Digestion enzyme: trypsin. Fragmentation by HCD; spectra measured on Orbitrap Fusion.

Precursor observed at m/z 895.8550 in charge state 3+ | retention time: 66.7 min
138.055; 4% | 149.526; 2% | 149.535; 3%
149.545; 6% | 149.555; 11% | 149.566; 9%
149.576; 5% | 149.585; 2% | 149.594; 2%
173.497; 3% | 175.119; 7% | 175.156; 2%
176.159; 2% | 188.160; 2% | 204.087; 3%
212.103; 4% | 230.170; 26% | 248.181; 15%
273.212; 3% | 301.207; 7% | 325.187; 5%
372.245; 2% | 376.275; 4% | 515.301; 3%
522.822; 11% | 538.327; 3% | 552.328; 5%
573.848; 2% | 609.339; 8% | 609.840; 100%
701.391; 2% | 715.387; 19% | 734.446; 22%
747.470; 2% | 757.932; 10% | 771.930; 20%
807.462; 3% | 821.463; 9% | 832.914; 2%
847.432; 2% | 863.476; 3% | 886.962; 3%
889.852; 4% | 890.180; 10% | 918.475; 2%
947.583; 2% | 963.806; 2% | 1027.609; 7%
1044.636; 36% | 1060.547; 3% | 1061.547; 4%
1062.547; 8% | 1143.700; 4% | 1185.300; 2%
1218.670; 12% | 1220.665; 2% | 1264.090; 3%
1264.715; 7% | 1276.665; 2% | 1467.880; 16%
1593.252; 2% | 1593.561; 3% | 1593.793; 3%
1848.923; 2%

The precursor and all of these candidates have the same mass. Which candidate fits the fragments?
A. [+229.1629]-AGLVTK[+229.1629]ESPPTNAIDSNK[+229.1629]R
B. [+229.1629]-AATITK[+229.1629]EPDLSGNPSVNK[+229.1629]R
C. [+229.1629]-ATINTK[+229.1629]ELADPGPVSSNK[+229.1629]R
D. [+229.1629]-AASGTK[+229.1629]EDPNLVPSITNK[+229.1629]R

D

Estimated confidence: 99%
Peak assignments:
175.119 → y1
212.103 → int PN
230.170 → intact tag
273.212 → a1
301.207 → b1
325.187 → int PNL
372.245 → b2
522.822 → y7^2
552.328 → b7^2
609.840 → b8^2
715.387 → b10^2
734.446 → y11^2
747.470 → y4
771.930 → b11^2
821.463 → b12^2
889.852 → parent-H2O^3
890.180 → parent-NH3^3
947.583 → y6
1027.609 → y7-NH3
1044.636 → y7
1143.700 → y8
1218.670 → b8
1467.880 → y11